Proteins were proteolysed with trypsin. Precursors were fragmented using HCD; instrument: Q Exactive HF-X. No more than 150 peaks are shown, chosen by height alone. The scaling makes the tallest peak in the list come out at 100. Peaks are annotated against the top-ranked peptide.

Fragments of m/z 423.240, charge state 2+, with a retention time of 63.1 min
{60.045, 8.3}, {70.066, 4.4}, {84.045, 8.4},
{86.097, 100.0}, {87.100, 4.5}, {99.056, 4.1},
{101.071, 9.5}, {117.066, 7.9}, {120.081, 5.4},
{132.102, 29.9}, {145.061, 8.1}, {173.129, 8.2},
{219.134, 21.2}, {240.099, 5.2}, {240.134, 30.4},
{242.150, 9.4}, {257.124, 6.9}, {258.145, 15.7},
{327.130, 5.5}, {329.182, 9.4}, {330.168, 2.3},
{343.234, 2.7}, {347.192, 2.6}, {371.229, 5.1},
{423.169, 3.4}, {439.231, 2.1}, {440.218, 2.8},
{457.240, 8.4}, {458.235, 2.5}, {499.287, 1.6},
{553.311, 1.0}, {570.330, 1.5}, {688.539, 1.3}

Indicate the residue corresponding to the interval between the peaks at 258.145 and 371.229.
They sit 113.084 apart, and that matches leucine or isoleucine (L/I) (residue mass 113.084).

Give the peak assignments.
| m/z | ion |
|---|---|
| 60.045 | imm(S) |
| 84.045 | imm(Q-NH3) |
| 86.097 | imm(L/I) |
| 87.100 | imm(L/I) isotope |
| 101.071 | imm(Q) |
| 117.066 | a2 |
| 132.102 | y1 |
| 145.061 | b2 |
| 219.134 | y2 |
| 240.134 | b3-H2O |
| 242.150 | internal LQ |
| 257.124 | internal QQ |
| 258.145 | b3 |
| 329.182 | y3-H2O |
| 330.168 | y3-NH3 |
| 343.234 | a4 |
| 347.192 | y3 |
| 371.229 | b4 |
| 457.240 | y4-H2O |
| 499.287 | b5 |

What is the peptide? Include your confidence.
1. GSLLQQSL [0.99]

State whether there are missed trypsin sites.
None.

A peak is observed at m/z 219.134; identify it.
The m/z 219.134 peak is y2, meaning the last 2 residues (SL), charge 1+.

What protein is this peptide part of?
Mitochondrial import inner membrane translocase subunit Tim23 (Timm23, Q9WTQ8), residues 202 to 209.